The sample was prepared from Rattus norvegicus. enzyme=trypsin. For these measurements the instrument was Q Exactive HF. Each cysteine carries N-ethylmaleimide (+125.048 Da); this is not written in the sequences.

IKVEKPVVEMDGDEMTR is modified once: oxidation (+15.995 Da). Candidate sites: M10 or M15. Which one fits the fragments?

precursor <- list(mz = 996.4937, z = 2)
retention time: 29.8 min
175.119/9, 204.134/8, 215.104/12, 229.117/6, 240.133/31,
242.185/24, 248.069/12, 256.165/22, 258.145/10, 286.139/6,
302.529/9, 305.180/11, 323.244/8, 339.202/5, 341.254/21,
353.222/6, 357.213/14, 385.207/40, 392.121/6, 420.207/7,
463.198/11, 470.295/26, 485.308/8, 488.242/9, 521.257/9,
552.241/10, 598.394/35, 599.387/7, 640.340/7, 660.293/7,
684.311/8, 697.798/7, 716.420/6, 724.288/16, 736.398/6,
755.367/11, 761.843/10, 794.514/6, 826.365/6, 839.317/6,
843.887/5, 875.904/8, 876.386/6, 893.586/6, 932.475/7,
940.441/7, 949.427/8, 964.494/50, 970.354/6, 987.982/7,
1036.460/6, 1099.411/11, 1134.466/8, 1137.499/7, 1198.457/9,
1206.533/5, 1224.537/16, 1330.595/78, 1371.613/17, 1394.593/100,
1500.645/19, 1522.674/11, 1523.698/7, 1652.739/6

The modified site is M15, giving IKVEKPVVEMDGDEM[Oxidation]TR. The modification must be on M15, not on M10, to fit y4 at 552.241, y6 at 724.288 and y7 at 839.317.

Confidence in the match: almost certain, 99%
Annotation:
- 175.119: y1
- 552.241: y4
- 724.288: y6
- 839.317: y7
- 970.354: y8
- 1099.411: y9
- 1198.457: y10
- 1394.593: y12
- 697.798: y12²⁺
- 1522.674: y13
- 761.843: y13²⁺
- 826.365: y14²⁺
- 875.904: y15²⁺
- 242.185: b2
- 341.254: b3
- 470.295: b4
- 598.394: b5
- 794.514: b7
- 893.586: b8
- 488.242: y4-CH4SO
- 660.293: y6-CH4SO
- 1134.466: y10-CH4SO
- 1330.595: y12-CH4SO
- 323.244: b3-H2O
- 964.494: parent-CH4SO²⁺
- 987.982: parent-NH3²⁺
- 339.202: internal KVE-H2O
- 357.213: internal KVE
- 485.308: internal KVEK